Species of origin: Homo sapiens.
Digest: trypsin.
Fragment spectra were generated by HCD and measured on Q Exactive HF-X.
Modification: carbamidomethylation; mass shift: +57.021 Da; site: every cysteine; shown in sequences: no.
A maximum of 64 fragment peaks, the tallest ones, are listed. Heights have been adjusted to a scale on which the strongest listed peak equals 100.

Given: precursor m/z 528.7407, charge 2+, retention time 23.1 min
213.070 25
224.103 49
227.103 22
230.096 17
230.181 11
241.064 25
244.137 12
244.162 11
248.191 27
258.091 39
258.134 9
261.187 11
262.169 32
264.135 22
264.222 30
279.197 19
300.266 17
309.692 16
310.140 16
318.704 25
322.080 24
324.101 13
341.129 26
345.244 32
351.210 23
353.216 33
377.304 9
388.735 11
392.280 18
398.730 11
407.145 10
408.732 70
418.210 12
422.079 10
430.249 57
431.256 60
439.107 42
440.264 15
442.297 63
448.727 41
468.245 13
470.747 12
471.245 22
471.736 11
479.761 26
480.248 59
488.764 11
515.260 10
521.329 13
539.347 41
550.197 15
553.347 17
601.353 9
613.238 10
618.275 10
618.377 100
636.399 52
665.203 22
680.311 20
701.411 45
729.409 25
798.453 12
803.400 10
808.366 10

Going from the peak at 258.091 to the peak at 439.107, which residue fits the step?
It works out to 181.016, which fits threonine (T) with phosphorylation (residue mass 181.014).

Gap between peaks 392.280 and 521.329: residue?
For a gap of 129.049, the match is glutamate (E), with residue mass 129.043.

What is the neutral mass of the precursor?
The calculation (m/z − 1.00728) × 2 returns 1055.467 Da.

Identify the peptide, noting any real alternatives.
{"CPT[Phospho]PEIQK[Label:2H(4)]": "99%"}

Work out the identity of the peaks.
a2 at 230.096, b2 at 258.091, y2-H2O at 261.187, y2-NH3 at 262.169, y2 at 279.197, y5^2 at 309.692, b3-H3PO4 at 341.129, y6-H3PO4^2 at 351.210, y3 at 392.280, b3 at 439.107, y7^2 at 448.727, int PEIQ at 468.245, y4 at 521.329, y5-NH3 at 601.353, y5 at 618.377, b5 at 665.203, b6-H3PO4 at 680.311, y6-H3PO4 at 701.411, b7-H3PO4 at 808.366

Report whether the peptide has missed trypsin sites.
No missed sites.

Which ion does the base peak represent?
The annotation at m/z 618.377 is y5, which stands for the last 5 residues (PEIQK), charge 1+.

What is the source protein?
Ubiquitin carboxyl-terminal hydrolase 8 (USP8, P40818), residues 575 to 582.

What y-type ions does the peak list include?
y2, y3, y4, y5 and y7.